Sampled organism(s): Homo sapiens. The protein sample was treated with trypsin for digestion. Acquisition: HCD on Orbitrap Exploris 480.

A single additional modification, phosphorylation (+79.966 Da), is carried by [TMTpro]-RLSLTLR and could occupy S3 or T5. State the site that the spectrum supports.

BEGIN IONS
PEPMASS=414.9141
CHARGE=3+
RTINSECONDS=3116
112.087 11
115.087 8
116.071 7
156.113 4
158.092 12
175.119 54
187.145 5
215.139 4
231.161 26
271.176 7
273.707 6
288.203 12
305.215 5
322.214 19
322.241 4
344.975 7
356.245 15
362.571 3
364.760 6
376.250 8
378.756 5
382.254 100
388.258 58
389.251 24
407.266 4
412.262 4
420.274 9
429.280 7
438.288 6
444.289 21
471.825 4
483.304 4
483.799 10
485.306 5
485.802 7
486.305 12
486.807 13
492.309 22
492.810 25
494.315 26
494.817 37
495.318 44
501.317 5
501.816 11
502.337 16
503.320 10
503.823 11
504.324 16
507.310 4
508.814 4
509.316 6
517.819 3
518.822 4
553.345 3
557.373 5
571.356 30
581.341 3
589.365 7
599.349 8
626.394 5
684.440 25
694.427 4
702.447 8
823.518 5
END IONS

The modification lies on S3, hence [TMTpro]-RLS[Phospho]LTLR. Judged by y3 at 389.251 and y4 at 502.337, the fit is to S3 and not to T5.

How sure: 0.99
Matched peaks:
- immonium R-NH3, 112.087
- y1-NH3, 158.092
- y1, 175.119
- int. LT-CO, 187.145
- int. LT, 215.139
- b1++, 231.161
- y2-NH3, 271.176
- y2, 288.203
- tag ion, 305.215
- b3-H3PO4++, 322.214
- b4-H3PO4++, 378.756
- prec-H3PO4+++, 382.254
- y3, 389.251
- b5-H3PO4++, 429.280
- y4-NH3, 485.306
- y4, 502.337
- b2-NH3, 557.373
- y5-H3PO4, 571.356
- y6-H3PO4, 684.440